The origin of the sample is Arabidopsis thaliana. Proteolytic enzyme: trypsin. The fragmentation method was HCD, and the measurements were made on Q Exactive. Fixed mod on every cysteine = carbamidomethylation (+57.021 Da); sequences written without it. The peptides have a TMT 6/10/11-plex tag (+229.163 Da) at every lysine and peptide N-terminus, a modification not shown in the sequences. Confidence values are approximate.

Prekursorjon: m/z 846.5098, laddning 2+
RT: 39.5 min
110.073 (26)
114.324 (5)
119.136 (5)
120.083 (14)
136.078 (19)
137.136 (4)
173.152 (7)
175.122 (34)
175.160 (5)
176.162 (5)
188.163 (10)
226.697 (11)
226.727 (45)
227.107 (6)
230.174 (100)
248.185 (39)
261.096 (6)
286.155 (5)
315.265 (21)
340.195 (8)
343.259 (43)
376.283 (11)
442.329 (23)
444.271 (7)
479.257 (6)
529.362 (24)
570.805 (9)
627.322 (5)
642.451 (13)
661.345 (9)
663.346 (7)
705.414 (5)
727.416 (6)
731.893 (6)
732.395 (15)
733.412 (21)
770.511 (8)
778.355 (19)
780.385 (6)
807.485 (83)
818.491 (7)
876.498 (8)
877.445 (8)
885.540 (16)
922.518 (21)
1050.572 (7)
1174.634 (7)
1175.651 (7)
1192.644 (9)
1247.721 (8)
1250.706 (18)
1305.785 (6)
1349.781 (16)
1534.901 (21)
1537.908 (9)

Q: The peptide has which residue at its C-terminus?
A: R, arginine.

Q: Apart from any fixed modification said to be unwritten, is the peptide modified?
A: Yes (deamidation on N6).

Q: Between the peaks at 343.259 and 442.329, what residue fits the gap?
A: The gap equals 99.070 and corresponds to valine (V), which has a residue mass of 99.068.

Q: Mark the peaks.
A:
136.078 imm. Y
175.122 y1
230.174 intact tag
315.265 a1
343.259 b1
442.329 b2
529.362 b3
642.451 b4
770.511 b5
807.485 y7
885.540 b6
922.518 y8
1050.572 y9
1174.634 b9-H2O
1175.651 b9-NH3
1192.644 b9
1250.706 y11
1349.781 y12

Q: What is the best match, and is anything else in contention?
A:
#1 IVSIQN[+0.9840]GYSLLVR: 0.99